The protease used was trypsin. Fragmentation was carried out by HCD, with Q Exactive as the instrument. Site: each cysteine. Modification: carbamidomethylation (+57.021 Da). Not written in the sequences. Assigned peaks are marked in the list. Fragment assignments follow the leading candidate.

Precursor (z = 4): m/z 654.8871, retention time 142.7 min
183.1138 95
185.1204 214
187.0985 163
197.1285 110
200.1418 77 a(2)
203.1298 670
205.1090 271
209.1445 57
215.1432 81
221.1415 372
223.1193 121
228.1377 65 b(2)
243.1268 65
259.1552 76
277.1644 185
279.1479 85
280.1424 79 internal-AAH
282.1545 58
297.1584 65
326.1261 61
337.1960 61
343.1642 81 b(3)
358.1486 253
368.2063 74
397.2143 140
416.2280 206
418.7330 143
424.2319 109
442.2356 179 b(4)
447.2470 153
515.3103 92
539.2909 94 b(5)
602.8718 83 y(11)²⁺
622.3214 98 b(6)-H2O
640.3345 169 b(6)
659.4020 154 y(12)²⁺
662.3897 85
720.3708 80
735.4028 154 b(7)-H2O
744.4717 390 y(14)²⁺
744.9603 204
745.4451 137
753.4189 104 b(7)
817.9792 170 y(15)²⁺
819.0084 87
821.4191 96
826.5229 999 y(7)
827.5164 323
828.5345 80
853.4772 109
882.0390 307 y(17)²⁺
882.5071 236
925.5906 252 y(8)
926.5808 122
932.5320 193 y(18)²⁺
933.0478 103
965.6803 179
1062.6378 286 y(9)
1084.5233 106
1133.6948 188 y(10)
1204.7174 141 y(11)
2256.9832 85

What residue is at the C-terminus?
It is arginine (R).

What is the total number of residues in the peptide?
Residues: 25.

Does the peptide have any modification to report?
No modifications to list.

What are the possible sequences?
QVDVPTLTGAFGILAAHVPTLQVLR
Confidence in the match: almost certain